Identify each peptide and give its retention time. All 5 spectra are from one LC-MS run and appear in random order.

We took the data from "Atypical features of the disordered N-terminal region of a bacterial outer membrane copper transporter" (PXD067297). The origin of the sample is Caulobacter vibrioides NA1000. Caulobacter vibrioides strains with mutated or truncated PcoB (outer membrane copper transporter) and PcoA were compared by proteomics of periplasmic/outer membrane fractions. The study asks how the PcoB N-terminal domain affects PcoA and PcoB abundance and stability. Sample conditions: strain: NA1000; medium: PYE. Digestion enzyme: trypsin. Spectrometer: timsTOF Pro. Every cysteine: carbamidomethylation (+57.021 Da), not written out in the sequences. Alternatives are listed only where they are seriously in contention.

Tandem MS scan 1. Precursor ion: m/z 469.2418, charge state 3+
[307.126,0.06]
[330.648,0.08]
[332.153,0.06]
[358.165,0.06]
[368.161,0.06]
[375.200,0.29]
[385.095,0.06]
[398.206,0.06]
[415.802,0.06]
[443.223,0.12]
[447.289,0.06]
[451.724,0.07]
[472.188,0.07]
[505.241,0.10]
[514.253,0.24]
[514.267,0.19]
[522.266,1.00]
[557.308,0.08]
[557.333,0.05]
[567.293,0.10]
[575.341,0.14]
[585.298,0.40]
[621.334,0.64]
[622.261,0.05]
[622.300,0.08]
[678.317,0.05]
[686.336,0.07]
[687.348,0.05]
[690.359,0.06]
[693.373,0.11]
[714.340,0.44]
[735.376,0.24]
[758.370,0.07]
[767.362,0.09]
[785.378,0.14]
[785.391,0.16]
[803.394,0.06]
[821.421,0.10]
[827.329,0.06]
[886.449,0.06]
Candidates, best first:
- KAGADAAEAVFAER 99%
Annotated peaks:
  375.200 y3
  443.223 b5
  505.241 y4-NH3
  522.266 y4
  567.293 b7-H2O
  585.298 b7
  621.334 y5
  714.340 b8
  767.362 b9-H2O
  785.378 b9
  821.421 y7
Retention time: 25.8 min

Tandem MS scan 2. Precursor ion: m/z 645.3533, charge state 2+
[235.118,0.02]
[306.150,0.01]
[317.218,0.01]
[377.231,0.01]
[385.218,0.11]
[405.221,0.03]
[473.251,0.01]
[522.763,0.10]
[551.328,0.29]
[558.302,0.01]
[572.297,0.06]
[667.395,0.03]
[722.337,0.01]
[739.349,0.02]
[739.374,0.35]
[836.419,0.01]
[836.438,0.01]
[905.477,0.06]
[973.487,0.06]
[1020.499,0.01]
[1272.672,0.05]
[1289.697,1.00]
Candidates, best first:
- RLDPAADPHAVK 99%
Annotated peaks:
  235.118 internal PH
  317.218 y3
  385.218 b3
  405.221 internal PHAV
  522.763 b10 2+
  551.328 y5
  558.302 y11-H2O 2+
  572.297 b11 2+
  722.337 b7-NH3
  739.374 b7
  836.419 b8
  905.477 y9
  973.487 b9
  1020.499 y10
  1289.697 precursor
Retention time: 13.7 min

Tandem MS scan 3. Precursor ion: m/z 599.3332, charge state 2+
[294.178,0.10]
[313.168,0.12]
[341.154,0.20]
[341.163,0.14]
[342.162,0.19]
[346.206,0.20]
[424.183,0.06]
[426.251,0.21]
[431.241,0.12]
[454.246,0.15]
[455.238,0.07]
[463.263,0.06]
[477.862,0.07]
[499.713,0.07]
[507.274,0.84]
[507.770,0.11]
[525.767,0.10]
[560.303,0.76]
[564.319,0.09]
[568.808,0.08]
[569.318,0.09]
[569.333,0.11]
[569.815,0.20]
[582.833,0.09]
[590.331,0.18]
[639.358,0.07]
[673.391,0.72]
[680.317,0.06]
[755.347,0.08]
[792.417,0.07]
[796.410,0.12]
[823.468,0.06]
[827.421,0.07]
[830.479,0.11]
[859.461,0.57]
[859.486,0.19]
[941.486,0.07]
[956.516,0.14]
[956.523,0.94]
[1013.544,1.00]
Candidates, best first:
- ALGPWLVDGAAK 99%
Annotated peaks:
  341.163 internal GPW
  346.206 y4
  454.246 internal LGPW
  507.274 y10 2+
  560.303 y6
  590.331 precursor-H2O 2+
  673.391 y7
  859.461 y8
  956.523 y9
  1013.544 y10
Retention time: 41.1 min

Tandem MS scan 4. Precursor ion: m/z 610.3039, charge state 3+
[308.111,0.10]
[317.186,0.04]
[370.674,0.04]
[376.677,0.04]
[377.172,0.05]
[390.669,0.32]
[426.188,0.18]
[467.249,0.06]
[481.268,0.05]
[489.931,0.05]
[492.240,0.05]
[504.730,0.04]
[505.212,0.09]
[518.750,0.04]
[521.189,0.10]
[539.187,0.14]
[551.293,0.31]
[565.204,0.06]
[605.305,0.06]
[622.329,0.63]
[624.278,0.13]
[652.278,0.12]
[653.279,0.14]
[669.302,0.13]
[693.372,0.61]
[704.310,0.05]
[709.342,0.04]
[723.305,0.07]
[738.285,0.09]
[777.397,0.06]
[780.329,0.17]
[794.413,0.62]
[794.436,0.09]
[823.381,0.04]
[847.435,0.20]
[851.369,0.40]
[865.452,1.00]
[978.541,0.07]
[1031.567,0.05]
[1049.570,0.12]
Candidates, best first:
- FCSSGLQAIATAANYVR 99%
Annotated peaks:
  308.111 b2
  481.268 y9-NH3 2+
  521.189 b5-H2O
  539.187 b5
  551.293 y4
  605.305 y5-NH3
  622.329 y5
  624.278 a6
  652.278 b6
  693.372 y6
  777.397 y7-NH3
  780.329 b7
  794.413 y7
  847.435 y8-H2O
  851.369 b8
  865.452 y8
  978.541 y9
  1031.567 y10-H2O
  1049.570 y10
Retention time: 46.5 min

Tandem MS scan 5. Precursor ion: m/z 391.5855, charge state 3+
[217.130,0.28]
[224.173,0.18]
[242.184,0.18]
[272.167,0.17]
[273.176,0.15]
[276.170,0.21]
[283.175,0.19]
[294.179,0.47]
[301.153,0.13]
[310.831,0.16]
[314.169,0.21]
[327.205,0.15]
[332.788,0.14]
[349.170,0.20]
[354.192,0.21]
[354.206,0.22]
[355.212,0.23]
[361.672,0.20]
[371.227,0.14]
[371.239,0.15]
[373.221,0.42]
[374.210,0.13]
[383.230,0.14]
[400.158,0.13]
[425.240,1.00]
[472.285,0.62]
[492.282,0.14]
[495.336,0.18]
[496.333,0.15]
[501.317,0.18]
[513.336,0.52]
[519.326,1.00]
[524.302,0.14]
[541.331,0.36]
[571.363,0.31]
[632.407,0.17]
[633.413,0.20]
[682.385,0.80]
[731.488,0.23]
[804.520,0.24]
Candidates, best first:
- KIEAVIKPFK 99%
Annotated peaks:
  224.173 b2-H2O
  242.184 b2
  276.170 y2-H2O
  294.179 y2
  314.169 internal IEA
  371.227 b3
  373.221 y3-H2O
  425.240 b4-NH3
  501.317 y4-H2O
  513.336 a5
  519.326 y4
  524.302 b5-NH3
  541.331 b5
  632.407 y5
Retention time: 25.4 min